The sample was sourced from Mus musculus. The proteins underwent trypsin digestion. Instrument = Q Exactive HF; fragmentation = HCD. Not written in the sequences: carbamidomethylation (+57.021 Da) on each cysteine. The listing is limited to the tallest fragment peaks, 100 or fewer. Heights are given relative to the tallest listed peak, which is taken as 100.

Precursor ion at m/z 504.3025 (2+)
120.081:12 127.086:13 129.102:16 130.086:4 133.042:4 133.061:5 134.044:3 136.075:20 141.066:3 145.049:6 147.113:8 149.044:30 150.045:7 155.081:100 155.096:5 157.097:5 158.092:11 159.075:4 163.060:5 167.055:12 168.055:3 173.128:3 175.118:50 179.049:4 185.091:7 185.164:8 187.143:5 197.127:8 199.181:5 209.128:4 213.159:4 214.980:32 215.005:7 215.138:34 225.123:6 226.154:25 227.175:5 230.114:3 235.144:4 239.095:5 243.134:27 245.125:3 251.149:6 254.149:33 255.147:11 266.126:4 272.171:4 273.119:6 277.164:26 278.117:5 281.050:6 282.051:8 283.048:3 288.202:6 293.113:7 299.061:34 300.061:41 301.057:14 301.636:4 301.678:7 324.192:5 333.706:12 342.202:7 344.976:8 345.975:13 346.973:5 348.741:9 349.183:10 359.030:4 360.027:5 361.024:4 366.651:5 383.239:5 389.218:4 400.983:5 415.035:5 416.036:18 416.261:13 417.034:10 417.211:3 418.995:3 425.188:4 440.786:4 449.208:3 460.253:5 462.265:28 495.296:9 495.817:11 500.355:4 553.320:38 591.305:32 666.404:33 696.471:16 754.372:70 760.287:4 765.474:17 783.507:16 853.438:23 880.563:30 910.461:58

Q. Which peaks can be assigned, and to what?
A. y1 +R 175.118, y2 +L 288.202, y3 +Q 416.261, y4 +H 553.320, y4^2 277.164, y5 +L 666.404, y5^2 333.706, y6 +V 765.474, y6^2 383.239, b2 +EL 243.134, b3 +V 342.202, y1-NH3 158.092, b2-H2O 225.123, b3-H2O 324.192, a2 215.138, parent-H2O^2 495.296

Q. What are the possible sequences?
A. ELVLHQLR
ID confidence: 0.99

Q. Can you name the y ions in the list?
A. y1, y2, y3, y4, y5 and y6.

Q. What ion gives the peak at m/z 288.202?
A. mz=288.202; ion=y2; description=the last 2 residues (LR), charge 1+

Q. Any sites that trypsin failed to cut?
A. The peptide contains none.